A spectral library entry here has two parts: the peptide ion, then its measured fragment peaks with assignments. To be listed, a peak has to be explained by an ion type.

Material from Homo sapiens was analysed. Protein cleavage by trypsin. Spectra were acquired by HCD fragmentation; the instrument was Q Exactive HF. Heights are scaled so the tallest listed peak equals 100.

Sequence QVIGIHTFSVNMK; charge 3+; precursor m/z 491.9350
104.053[20] (immonium M)
110.072[100] (immonium H)
120.081[11] (immonium F)
129.102[30] (y1-H2O)
130.087[22] (y1-NH3)
143.118[9] (int(IG-CO))
147.113[30] (y1)
171.113[3] (int(IG))
200.140[25] (a2)
210.124[16] (b2-H2O)
211.108[6] (b2-NH3)
214.119[3] (int(VN))
228.135[6] (b2)
239.115[9] (int(HT))
251.151[3] (int(IH))
278.154[19] (y2)
301.152[7] (int(SVN))
308.171[12] (int(GIH))
315.690[6] (b6-H2O 2+)
323.209[3] (b3-H2O)
366.213[3] (b7-H2O 2+)
375.169[6] (y3-NH3)
380.228[18] (b4-H2O)
392.196[15] (y3)
409.220[3] (int(GIHT))
421.259[5] (int(IGIH))
473.232[19] (y8-H2O 2+)
482.240[14] (y8 2+)
483.261[6] (b9-H2O 2+)
567.297[11] (y10 2+)
578.299[13] (y5)
615.328[3] (y11-NH3 2+)
623.832[3] (y11 2+)
725.364[18] (y6)
826.413[30] (y7)
963.463[7] (y8)
Certainty: 0.99

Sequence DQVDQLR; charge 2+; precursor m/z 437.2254
72.081[28] (immonium V)
84.045[35] (immonium Q-NH3)
86.097[100] (immonium L/I)
88.040[27] (a1)
101.071[17] (immonium Q)
112.087[8] (immonium R-NH3)
158.093[7] (y1-NH3)
175.119[39] (y1)
226.082[6] (b2-H2O)
227.066[14] (b2-NH3)
244.093[26] (b2)
271.176[3] (y2-NH3)
288.202[7] (y2)
416.260[15] (y3)
531.290[20] (y4)
630.357[17] (y5)
Certainty: 0.95